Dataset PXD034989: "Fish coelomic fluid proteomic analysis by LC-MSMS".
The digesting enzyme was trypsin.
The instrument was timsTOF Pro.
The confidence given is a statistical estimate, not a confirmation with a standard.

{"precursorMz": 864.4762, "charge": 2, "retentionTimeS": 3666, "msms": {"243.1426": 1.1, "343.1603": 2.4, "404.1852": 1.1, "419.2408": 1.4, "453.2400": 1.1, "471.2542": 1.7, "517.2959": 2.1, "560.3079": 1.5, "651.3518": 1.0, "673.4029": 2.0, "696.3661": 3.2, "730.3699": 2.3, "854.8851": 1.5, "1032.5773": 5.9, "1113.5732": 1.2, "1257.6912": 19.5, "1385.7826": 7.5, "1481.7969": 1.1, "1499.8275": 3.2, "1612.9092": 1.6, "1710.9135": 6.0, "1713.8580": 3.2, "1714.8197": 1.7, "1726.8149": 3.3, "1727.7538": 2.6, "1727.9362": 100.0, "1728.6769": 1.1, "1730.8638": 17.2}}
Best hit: DLNKPGAPYVLSLANR, 0.90
Mods: none; Molecular formula: C77H126N22O23; Monoisotopic mass: 1726.9366 Da; From protein: Leukocyte elastase inhibitor (LOC113059422, A0A6P6LGF5); Residues: 111-126; Observed mass: 1726.938 Da; Residues the ladder does not order: P5-A7, P8-V10, S12-R16
Peak identities: b3 = 343.1603 | b4-H2O = 453.2400 | b4 = 471.2542 | y5 = 560.3079 | y6 = 673.4029 | b7 = 696.3661 | y9 = 1032.5773 | y12 = 1257.6912 | y13 = 1385.7826 | y14 = 1499.8275 | y15 = 1612.9092 | precursor = 1727.9362